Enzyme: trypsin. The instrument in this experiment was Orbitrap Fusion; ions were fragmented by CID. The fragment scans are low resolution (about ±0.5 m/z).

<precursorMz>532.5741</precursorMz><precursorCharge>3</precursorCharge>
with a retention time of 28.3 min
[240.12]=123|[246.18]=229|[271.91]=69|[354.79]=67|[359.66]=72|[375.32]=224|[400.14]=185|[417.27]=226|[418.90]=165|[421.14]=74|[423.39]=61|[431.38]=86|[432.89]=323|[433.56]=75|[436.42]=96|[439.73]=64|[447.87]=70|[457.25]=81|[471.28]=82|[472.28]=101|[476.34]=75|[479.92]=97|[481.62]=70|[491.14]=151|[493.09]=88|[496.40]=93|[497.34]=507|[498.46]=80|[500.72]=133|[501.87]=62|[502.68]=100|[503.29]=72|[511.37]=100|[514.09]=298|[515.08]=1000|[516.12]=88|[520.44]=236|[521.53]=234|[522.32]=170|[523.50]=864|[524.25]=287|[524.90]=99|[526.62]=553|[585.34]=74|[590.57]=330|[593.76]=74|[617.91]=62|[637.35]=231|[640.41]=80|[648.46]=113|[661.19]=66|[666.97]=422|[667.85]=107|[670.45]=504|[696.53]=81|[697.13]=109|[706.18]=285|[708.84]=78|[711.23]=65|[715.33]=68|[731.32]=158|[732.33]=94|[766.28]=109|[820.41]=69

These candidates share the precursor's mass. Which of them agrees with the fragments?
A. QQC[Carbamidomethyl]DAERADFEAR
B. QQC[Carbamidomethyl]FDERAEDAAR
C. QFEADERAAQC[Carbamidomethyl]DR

Pick A, QQC[Carbamidomethyl]DAERADFEAR. Looking at matched b and y ions, we get 13 for A, 6 for B and 4 for C.

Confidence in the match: near certain
Peak assignments: [(246.18, "y2"), (375.32, "y3"), (522.32, "y4"), (637.35, "y5"), (354.79, "y6^2"), (432.89, "y7^2"), (497.34, "y8^2"), (590.57, "y10^2"), (670.45, "y11^2"), (417.27, "b3"), (240.12, "b2-NH3"), (400.14, "b3-NH3"), (585.34, "b5-H2O"), (715.33, "b6-NH3"), (471.28, "b8-H2O^2"), (666.97, "b11-H2O^2"), (526.62, "p-H2O^3")]